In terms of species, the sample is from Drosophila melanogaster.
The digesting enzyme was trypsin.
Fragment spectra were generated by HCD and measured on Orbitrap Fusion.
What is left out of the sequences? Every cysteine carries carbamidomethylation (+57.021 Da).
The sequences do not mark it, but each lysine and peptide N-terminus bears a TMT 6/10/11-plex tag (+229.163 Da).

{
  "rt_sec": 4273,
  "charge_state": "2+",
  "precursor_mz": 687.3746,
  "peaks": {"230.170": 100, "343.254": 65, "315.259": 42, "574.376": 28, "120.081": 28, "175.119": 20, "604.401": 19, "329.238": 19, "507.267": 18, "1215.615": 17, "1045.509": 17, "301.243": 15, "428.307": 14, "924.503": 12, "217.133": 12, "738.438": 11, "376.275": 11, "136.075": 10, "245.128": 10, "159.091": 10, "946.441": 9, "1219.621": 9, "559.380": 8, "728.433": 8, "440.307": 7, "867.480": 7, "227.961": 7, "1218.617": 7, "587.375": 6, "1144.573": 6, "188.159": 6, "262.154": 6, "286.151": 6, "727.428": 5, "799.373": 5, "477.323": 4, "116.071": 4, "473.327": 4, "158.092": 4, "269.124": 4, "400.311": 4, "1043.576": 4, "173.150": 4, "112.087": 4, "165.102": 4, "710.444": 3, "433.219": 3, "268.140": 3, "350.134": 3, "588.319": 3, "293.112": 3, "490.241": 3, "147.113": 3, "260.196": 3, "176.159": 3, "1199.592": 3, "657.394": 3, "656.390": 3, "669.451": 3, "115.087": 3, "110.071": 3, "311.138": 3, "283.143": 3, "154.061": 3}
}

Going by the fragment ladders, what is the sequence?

Precursor: m/z 687.3746; charge: 2+; neutral mass: 1372.735 Da.

The y-ion series, read from the C-terminus, with a start of 19.018 (water plus a proton):
y1 175.119: +156.101 = R
y? 507.267: +332.148 = an unresolved gap
y? 799.373: +292.106 = a gap that could be E + Y
y? 946.441: +147.068 = F
y? 1045.509: +99.068 = V
Delta mass, final y ion to intact peptide (MH+): 328.23 = V with the terminal +229.16

b ladder as read from the N-terminus, with a proton (1.007) as the base:
b1 329.238: +328.231 = V with the terminal +229.16
b2 428.307: +99.069 = V
b4 738.438: +310.131 = a gap that could be F + Y
b5 867.480: +129.042 = E
b6 924.503: +57.023 = G
The last b ion falls 431.23 short of MH+ minus water, which corresponds to an unresolved gap

Across the two ladders, b 738.438 to the complement of y 799.373: 163.06 = Y
Across the two ladders, b 924.503 to the complement of y 175.119: 275.13 = a gap that could be F + Q

So far the sequence reads VVFYEG[275.13]R, with masses in place of the unread parts.

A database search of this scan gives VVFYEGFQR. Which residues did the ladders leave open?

Gap 275.13 -> FQ (275.127)
The whole peptide comes to 1372.734 Da, against 1372.735 measured.

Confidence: confident, 99%
Annotation: {"y1+": 175.119, "y4+": 507.267, "y6+": 799.373, "y7+": 946.441, "y8+": 1045.509, "b1+": 329.238, "b2+": 428.307, "b4+": 738.438, "b5+": 867.480, "b6+": 924.503, "y1-NH3+": 158.092, "y2-NH3+": 286.151, "y3-NH3+": 433.219, "y4-NH3+": 490.241, "a1+": 301.243, "a2+": 400.311, "a4+": 710.444, "int(YEG)": 350.134, "imm. R-NH3": 112.087, "imm. F": 120.081, "imm. Y": 136.075, "tag ion": 230.170}